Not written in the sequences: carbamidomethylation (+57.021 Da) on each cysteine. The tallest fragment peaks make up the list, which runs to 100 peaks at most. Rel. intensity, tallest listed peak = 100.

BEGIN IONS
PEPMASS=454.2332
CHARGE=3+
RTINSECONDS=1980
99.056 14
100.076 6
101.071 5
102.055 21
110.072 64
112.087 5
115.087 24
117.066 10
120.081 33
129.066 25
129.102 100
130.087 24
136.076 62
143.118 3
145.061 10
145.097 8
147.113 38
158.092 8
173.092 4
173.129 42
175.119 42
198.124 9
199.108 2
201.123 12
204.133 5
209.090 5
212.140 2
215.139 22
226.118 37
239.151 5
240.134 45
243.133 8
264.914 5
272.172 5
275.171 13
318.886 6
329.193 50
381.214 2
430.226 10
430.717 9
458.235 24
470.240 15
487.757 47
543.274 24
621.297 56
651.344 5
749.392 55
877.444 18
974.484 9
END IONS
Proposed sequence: GSLEPQKYEGPR
ID confidence: near certain
Calculated mass: 1359.6783 Da | Error: -0.4 ppm | Backbone bonds with an ion: 9 of 11 | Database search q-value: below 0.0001 | Observed mass: 1359.678 Da
Ion assignments: 101.071 Q immonium, 102.055 E immonium, 112.087 R-NH3 immonium, 117.066 a_2, 136.076 Y immonium, 145.061 b_2, 158.092 y_1-NH3, 173.129 internal-SL-CO, 175.119 y_1, 198.124 internal-PQ-CO, 201.123 internal-SL, 215.139 internal-LE-CO, 226.118 internal-PQ, 240.134 b_3-H2O, 243.133 internal-LE, 272.172 y_2, 329.193 y_3, 430.226 y_7-H2O(2+), 430.717 y_7-NH3(2+), 458.235 y_4, 487.757 y_8(2+), 543.274 y_9-H2O(2+), 621.297 y_5, 749.392 y_6, 877.444 y_7

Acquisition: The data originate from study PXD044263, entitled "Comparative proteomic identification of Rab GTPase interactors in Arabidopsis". The biological source of the sample is Arabidopsis thaliana. The digest was prepared with trypsin. The instrument was Q Exactive.